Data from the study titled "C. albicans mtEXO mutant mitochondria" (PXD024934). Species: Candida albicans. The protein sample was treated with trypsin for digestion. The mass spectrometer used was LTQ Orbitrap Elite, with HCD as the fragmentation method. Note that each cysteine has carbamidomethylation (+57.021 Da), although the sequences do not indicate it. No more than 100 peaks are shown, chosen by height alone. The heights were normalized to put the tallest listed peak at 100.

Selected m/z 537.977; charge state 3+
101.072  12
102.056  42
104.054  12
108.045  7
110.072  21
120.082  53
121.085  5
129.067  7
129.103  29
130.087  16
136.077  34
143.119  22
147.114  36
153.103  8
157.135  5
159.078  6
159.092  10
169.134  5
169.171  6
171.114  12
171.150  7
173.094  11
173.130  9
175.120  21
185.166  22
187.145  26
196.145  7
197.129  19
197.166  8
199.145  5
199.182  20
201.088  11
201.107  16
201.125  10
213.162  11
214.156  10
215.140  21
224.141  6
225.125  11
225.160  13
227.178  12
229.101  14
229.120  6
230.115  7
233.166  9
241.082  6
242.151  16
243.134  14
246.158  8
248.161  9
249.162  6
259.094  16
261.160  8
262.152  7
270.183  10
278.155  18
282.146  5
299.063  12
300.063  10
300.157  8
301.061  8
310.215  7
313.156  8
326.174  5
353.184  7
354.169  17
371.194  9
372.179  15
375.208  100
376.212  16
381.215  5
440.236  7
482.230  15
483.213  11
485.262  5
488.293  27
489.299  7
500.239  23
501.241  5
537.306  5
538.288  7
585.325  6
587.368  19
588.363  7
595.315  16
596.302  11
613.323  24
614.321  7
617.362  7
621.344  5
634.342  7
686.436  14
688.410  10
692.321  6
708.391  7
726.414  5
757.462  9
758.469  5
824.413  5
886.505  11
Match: QIEELIEAVVLPMK
Reliability: 0.99
Modifications: none
Chemical formula: C73H126N16O22S
Calculated mass: 1610.8953 Da
From protein: 26S proteasome regulatory subunit 6A (RPT5, A0A1D8PMQ4)
Measured neutral mass: 1610.909 Da
Fragment matches:
| m/z | ion |
|---|---|
| 147.114 | y1 |
| 278.155 | y2 |
| 375.208 | y3 |
| 488.293 | y4 |
| 587.368 | y5 |
| 686.436 | y6 |
| 757.462 | y7 |
| 886.505 | y8 |
| 242.151 | b2 |
| 371.194 | b3 |
| 500.239 | b4 |
| 613.323 | b5 |
| 726.414 | b6 |
| 129.103 | y1-18 |
| 130.087 | y1-17 |
| 224.141 | b2-18 |
| 225.125 | b2-17 |
| 353.184 | b3-18 |
| 354.169 | b3-17 |
| 482.230 | b4-18 |
| 483.213 | b4-17 |
| 595.315 | b5-18 |
| 596.302 | b5-17 |
| 708.391 | b6-18 |
| 101.072 | a1 |
| 214.156 | a2 |
| 585.325 | a5 |
| 270.183 | int AVV |
| 282.146 | int EAV-18 |
| 300.157 | int EAV |
| 310.215 | int VLP |
| 372.179 | int IEE |
| 485.262 | int IEEL |
| 102.056 | immonium E |
| 104.054 | immonium M |
| 376.212 | y3 isotope |
| 489.299 | y4 isotope |
| 501.241 | b4 isotope |
| 614.321 | b5 isotope |
| 758.469 | y7 isotope |